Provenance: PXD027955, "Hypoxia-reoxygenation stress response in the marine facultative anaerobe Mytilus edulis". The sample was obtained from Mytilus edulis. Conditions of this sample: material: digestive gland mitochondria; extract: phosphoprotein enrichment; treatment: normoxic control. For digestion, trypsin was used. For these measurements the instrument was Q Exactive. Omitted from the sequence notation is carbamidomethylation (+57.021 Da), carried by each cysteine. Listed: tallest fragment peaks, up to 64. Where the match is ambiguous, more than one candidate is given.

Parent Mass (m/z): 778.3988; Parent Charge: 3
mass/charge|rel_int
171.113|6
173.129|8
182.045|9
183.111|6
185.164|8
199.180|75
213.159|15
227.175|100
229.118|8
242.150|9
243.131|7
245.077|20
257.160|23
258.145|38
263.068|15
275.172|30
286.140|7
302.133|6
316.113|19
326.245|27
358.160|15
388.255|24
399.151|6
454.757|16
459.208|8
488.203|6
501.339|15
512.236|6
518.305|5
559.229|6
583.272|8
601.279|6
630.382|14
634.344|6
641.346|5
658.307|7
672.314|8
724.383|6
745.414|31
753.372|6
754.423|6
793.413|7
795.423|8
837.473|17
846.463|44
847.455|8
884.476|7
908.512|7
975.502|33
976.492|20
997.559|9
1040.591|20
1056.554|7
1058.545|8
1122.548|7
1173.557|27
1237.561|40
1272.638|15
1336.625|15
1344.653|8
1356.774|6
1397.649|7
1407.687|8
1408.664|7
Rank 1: ILVLDEATAAVDM[Oxidation]ETDELIQK (99%)
Modifications: oxidation on M13 | Matched intensity: 74% | Bonds covered: 14 of 20 | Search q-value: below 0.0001 | Observed mass: 2332.175 Da
Peak identities: 227.175 [b2] | 199.180 [a2] | 846.463 [y7] | 1237.561 [y10] | 258.145 [y2-NH3] | 975.502 [y8] | 745.414 [y6] | 275.172 [y2] | 326.245 [b3] | 388.255 [y3] | 257.160 [y2-H2O] | 245.077 [internal DE] | 316.113 [internal DEA] | 837.473 [b8-H2O] | 263.068 [internal DM[Oxidation]] | 501.339 [y4] | 358.160 [internal LDE] | 213.159 [internal LV] | 1272.638 [y11-CH4SO] | 1336.625 [y11] | 630.382 [y5] | 997.559 [b10] | 242.150 [internal IQ] | 229.118 [internal LD] | 459.208 [internal TDEL] | 1058.545 [y9-CH4SO] | 1407.687 [y12] | 185.164 [internal LV-CO] | 286.140 [internal AVD] | 908.512 [b9-H2O] | 1122.548 [y9] | 754.423 [b7] | 302.133 [internal EAT] | 171.113 [internal AV]